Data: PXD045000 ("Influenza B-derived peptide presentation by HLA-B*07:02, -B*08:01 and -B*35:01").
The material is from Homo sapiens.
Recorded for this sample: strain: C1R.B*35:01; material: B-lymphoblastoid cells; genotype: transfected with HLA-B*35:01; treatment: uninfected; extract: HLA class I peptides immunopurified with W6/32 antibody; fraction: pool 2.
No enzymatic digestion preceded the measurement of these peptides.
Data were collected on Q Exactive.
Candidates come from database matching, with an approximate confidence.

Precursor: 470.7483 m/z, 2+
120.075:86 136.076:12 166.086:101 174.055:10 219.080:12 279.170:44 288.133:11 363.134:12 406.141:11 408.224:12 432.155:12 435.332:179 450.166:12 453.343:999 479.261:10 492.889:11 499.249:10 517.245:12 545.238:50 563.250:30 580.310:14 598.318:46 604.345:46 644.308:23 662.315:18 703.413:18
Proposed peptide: M(ox)ASGSIVLF, almost certain
PTMs: oxidation on M1
Monoisotopic mass: 939.4736 Da
Intensity explained: 21%
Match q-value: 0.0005
Precursor neutral mass: 939.482 Da
Residues whose order the peaks leave open: M1-A2, S3-G4
Labelled peaks:
166.086  y1
279.170  y2
219.080  b2
363.134  b4
450.166  b5
563.250  b6
662.315  b7
432.155  b5-H2O
499.249  b6-CH4SO
545.238  b6-H2O
598.318  b7-CH4SO
644.308  b7-H2O